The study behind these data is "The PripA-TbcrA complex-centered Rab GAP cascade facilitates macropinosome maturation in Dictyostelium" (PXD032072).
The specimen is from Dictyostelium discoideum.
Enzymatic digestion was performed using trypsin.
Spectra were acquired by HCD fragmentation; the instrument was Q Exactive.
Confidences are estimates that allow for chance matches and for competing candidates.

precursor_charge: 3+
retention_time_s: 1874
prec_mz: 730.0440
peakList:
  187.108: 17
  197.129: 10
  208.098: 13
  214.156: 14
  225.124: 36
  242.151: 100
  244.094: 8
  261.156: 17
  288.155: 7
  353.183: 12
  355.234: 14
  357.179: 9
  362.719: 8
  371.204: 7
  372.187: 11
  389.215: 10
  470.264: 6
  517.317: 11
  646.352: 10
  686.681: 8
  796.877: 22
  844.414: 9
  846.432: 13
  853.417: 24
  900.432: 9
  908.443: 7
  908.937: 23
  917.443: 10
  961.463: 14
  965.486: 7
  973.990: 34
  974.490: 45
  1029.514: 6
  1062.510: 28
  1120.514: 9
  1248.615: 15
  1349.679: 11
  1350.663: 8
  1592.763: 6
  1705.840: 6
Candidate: LQLQLDQTK(cm)TDAEEKQNK
Confidence: 75%
Competing matches: anything else (prob. 25%)
Explained peaks: y2 = 261.156, y3 = 389.215, y4 = 517.317, y5 = 646.352, y7 = 846.432, y8 = 961.463, y9 = 1062.510, y10 = 1248.615, y11 = 1349.679, y13 = 1592.763, y13(2+) = 796.877, y14 = 1705.840, y14(2+) = 853.417, y15(2+) = 917.443, y16(2+) = 973.990, b2 = 242.151, b3 = 355.234, y3-H2O = 371.204, y3-NH3 = 372.187, y14-H2O(2+) = 844.414, y15-H2O(2+) = 908.443, y15-NH3(2+) = 908.937, y16-NH3(2+) = 965.486, y17-NH3(2+) = 1029.514, b2-NH3 = 225.124, a2 = 214.156, internal DQ = 244.094, internal TK(cm) = 288.155, internal QLD = 357.179, internal LQLD = 470.264, y16(2+) M+1 = 974.490